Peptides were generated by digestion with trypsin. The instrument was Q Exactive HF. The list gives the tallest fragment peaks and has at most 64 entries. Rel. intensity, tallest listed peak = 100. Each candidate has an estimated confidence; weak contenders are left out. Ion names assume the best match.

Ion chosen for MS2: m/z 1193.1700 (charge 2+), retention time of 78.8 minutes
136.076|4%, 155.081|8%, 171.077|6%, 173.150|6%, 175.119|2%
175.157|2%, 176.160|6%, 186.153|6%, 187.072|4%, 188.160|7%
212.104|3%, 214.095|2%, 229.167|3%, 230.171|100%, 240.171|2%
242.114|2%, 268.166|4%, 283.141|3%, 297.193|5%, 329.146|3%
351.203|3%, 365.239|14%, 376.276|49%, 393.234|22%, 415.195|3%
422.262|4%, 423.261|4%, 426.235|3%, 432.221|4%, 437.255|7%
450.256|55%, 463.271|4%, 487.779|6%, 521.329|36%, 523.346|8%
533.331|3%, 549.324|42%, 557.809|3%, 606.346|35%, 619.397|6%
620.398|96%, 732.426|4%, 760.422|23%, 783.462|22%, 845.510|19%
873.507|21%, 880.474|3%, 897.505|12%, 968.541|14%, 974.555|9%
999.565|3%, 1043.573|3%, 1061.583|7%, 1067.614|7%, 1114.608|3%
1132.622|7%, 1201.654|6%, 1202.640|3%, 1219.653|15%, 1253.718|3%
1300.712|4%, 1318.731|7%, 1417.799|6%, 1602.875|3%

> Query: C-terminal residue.
That is lysine (K).

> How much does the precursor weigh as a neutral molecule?
2384.325 Da, the result of (m/z minus 1.00728) times 2.

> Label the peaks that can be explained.
y1 = 376.276 | y2 = 523.346 | y3 = 620.398 | y4 = 783.462 | y5 = 897.505 | y6 = 968.541 | y7 = 1067.614 | y9 = 1253.718 | b1 = 393.234 | b2 = 450.256 | b3 = 549.324 | b4 = 606.346 | b6 = 760.422 | b7 = 873.507 | b8 = 974.555 | b9 = 1061.583 | b10 = 1132.622 | b11 = 1219.653 | b12 = 1318.731 | b13 = 1417.799 | b15 = 1602.875 | y5-17 = 880.474 | b9-18 = 1043.573 | b10-18 = 1114.608 | b11-18 = 1201.654 | b12-18 = 1300.712 | a1 = 365.239 | a2 = 422.262 | a3 = 521.329 | a6 = 732.426 | a7 = 845.510 | int. GP = 155.081 | int. GPG = 212.104 | int. PGI = 268.166 | immonium Y = 136.076 | tag ion = 230.171

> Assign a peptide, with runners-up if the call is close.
{"[TMT6plex]-YGVGPGITSASVVANYPFK[TMT6plex]": 0.99}